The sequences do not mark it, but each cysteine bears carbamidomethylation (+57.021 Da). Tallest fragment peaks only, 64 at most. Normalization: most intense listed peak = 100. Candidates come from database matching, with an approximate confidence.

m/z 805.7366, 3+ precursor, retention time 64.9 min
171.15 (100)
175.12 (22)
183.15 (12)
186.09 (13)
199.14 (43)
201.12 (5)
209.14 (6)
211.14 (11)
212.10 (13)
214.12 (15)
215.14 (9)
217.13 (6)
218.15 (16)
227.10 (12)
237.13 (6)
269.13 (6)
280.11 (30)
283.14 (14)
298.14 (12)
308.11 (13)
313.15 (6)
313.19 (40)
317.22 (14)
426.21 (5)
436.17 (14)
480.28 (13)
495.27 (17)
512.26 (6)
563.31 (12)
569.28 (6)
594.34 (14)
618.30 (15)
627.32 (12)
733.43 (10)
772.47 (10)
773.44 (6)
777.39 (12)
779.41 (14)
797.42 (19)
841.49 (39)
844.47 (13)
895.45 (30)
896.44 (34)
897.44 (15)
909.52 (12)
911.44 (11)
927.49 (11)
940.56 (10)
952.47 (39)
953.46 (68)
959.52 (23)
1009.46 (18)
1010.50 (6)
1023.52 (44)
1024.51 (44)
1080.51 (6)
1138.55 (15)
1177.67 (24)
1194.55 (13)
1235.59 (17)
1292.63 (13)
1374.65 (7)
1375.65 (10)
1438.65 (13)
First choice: VVNAPIFHVNADDPEAVM[Oxidation]YVAK
Conf.: secure
Modifications: oxidation on M18 | Chemical formula: C109H167N27O33S | Matched intensity: 38% | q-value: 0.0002 | Protein match: oxoglutarate dehydrogenase (succinyl-transferring) (DPMN_024570, A0A9D4LPE3) | Residues: 324-345
Fragment ions:
* 171.15 = a2
* 199.14 = b2
* 201.12 = y2-NH3
* 218.15 = y2
* 283.14 = NAP internal
* 298.14 = PEA internal
* 313.19 = b3
* 317.22 = y3
* 480.28 = y4
* 512.26 = y9²⁺
* 594.34 = PIFHV internal
* 627.32 = y5
* 733.43 = y7-CH4SO
* 797.42 = y7
* 911.44 = y16²⁺
* 959.52 = y9-CH4SO
* 1023.52 = y9
* 1138.55 = y10
* 1374.65 = y13-CH4SO
* 1375.65 = b13-NH3
* 1438.65 = y13

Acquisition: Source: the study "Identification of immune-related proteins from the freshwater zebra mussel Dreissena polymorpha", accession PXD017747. organism=Dreissena polymorpha. The protein sample was treated with trypsin for digestion. MS/MS acquired on Q Exactive HF.